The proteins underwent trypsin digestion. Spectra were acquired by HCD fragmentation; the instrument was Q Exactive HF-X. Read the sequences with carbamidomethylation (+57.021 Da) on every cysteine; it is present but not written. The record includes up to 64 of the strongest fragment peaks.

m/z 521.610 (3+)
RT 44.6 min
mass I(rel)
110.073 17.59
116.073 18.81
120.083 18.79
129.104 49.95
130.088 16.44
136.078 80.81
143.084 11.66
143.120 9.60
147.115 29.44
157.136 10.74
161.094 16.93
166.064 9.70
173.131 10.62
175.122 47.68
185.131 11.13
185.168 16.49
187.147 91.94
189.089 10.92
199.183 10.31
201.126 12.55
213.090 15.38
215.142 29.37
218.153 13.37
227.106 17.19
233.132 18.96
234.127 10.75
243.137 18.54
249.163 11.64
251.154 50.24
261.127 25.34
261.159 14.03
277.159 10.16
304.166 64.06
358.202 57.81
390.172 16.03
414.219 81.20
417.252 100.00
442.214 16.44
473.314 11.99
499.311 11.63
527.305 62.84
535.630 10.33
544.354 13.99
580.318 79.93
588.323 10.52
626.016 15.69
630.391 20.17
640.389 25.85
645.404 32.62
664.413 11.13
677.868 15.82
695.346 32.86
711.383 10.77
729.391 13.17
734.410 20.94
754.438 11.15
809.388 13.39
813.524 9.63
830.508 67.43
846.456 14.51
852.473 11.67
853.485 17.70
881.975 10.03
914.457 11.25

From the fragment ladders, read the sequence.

The uncharged mass of the precursor at m/z 521.610 (3+) is 1561.808 Da.

We read the y series from the C-terminus, starting from water plus a proton (19.018):
y1 175.122: +156.104 = R
y2 304.166: +129.044 = E
y3 417.252: +113.086 = L/I
y4 580.318: +163.066 = Y
y5 695.346: +115.028 = D
y6 809.388: +114.042 = N
Final y -> MH+: 753.43 = a stretch that the mass alone does not identify

From a start of one proton (1.007), the b ions read from the N-terminal end:
b2 251.154: +250.147 = a gap that may be H + L/I (this step gives no order)
b3 414.219: +163.065 = Y
b4 527.305: +113.086 = L/I
b5 640.389: +113.084 = L/I
b6 754.438: +114.049 = N

Sequence with mass gaps: {250.147}YLLNNDYLER. L = Leu or Ile.

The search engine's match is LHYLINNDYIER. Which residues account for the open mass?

Gap 250.147 -> LH (250.143)
Calculated mass 1561.789 Da; observed 1561.808 Da.

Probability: 99%
Peak assignments: y1 175.122, y2 304.166, y3 417.252, y4 580.318, y5 695.346, y6 809.388, b2 251.154, b3 414.219, b4 527.305, b5 640.389, b6 754.438, a4 499.311, internal IE-CO 215.142, internal IE 243.137, internal YL-CO 249.163, internal YL 277.159, imm(H) 110.073, imm(Y) 136.078